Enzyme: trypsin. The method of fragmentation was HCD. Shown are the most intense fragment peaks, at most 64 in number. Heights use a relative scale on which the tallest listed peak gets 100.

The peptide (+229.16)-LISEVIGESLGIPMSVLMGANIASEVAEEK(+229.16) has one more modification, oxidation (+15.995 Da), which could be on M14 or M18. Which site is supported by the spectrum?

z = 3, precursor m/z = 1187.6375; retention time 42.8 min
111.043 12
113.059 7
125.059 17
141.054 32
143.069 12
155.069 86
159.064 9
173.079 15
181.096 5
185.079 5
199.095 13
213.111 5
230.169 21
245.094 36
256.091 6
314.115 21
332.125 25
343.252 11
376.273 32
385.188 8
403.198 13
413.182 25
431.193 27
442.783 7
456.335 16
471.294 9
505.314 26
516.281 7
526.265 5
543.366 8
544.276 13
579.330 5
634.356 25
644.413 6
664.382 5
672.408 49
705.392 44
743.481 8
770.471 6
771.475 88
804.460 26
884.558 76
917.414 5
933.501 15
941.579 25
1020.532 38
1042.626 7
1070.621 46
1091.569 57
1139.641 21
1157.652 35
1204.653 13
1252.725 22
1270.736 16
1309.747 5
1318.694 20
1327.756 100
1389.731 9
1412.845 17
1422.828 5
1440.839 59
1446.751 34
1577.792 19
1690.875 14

The site is M14, that is, (+229.16)-LISEVIGESLGIPM(+15.99)SVLMGANIASEVAEEK(+229.16). ion(s): y13+ at 1577.792 and y14+ at 1690.875 | fits: M14 | does not fit: M18.

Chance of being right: 98%
Fragment annotation: cleaved tag 230.169, int. PM(+15.99) 245.094, int. PM(+15.99)S-H2O 314.115, int. PM(+15.99)S 332.125, b1+ 343.252, y1+ 376.273, int. PM(+15.99)SV 431.193, b2+ 456.335, y2+ 505.314, b3+ 543.366, int. PM(+15.99)SVL 544.276, y3+ 634.356, a4+ 644.413, b4+ 672.408, y4+ 705.392, a5+ 743.481, b5+ 771.475, y5+ 804.460, b6+ 884.558, y6+ 933.501, b7+ 941.579, y7+ 1020.532, a8+ 1042.626, b8+ 1070.621, y8+ 1091.569, b9-H2O+ 1139.641, b9+ 1157.652, y9+ 1204.653, b10-H2O+ 1252.725, b10+ 1270.736, b11-H2O+ 1309.747, y10+ 1318.694, b11+ 1327.756, y11+ 1389.731, a12+ 1412.845, b12-H2O+ 1422.828, b12+ 1440.839, y12+ 1446.751, y13+ 1577.792, y14+ 1690.875